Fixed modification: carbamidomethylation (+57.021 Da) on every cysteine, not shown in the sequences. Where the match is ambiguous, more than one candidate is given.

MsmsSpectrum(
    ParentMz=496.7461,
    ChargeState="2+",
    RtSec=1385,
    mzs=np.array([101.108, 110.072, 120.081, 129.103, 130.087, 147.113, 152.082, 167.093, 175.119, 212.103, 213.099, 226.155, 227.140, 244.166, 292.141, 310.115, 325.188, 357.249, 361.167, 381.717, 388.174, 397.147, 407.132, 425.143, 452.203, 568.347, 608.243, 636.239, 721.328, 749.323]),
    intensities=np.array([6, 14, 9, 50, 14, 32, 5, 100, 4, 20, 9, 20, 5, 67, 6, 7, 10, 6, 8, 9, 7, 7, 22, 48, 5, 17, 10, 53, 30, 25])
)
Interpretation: DGHDGLPGPK
Match confidence: fairly high
PTMs: none
Precursor mass error: +5.4 ppm
Bonds covered: 4 of 9
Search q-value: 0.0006
Neutral mass: 991.478 Da
Peak assignments:
immonium K 101.108
immonium H 110.072
y1-H2O 129.103
y1-NH3 130.087
y1 147.113
y2-H2O 226.155
y2-NH3 227.140
y2 244.166
b3 310.115
int(GLPG) 325.188
a4 397.147
b4-H2O 407.132
b4 425.143
y6 568.347
a8 721.328
b8 749.323

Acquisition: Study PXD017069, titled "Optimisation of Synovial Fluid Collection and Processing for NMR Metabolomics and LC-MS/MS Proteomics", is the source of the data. The sample was taken from Equus caballus. Experimental condition: material: synovial fluid; digestion: Lys-C then trypsin. Peptides were generated by digestion with trypsin. The measurements were made on Q Exactive.